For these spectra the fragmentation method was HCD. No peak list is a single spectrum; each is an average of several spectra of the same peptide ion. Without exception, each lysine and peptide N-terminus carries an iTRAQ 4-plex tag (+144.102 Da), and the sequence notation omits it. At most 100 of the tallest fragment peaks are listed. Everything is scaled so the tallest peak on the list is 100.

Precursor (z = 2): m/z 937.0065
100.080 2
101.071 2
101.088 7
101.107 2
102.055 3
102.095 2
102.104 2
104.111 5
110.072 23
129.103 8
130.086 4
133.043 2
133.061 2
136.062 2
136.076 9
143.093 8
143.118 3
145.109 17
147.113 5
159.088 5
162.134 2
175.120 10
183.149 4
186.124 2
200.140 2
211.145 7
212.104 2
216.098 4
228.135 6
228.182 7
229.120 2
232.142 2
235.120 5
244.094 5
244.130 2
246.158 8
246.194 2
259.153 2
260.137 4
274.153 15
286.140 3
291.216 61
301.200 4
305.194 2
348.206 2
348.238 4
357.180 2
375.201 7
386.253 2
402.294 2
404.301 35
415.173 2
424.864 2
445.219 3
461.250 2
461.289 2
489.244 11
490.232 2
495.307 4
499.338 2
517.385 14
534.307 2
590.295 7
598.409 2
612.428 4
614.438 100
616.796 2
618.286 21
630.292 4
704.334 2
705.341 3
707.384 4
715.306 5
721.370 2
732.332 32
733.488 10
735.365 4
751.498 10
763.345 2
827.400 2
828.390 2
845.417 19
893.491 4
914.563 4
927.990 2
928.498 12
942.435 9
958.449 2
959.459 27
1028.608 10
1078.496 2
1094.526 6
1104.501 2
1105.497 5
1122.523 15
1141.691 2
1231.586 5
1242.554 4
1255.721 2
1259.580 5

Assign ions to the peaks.
291.216 y1 +K, 404.301 y2 +I, 517.385 y3 +L, 614.438 y4 +P, 751.498 y5 +H, 914.563 y6 +Y, 1028.608 y7 +N, 1141.691 y8 +I, 274.153 b1 +E, 375.201 b2 +T, 489.244 b3 +N, 618.286 b4 +E, 732.332 b5 +N, 845.417 b6 +I, 959.459 b7 +N, 1122.523 b8 +Y, 1259.580 b9 +H, 630.292 b9^2+, 735.365 b11^2+ +PL, 715.306 b5-NH3, 827.400 b6-H2O, 828.390 b6-NH3, 942.435 b7-NH3, 1105.497 b8-NH3, 1242.554 b9-NH3, 246.158 a1, 461.250 a3, 590.295 a4, 704.334 a5, 1094.526 a8, 1231.586 a9, 928.498 precursor-NH3^2+, 183.149 internal-PL-CO, 200.140 internal-NI-CO, 211.145 internal-PL, 216.098 internal-TN, 228.135 internal-NI, 235.120 internal-HP, 244.094 internal-NE, 348.206 internal-HPL, 357.180 internal-ENI, 415.173 internal-NYH, 461.289 internal-HPLI, 102.055 imm. E, 110.072 imm. H, 136.076 imm. Y, 145.109 cleaved tag

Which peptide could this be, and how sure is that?
1. ETNENINYHPLIK (secure, 99%)

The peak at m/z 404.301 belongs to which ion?
mz=404.301; ion=y2; description=the last 2 residues (IK), charge 1+

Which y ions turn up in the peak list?
y1, y2, y3, y4, y5, y6, y7 and y8.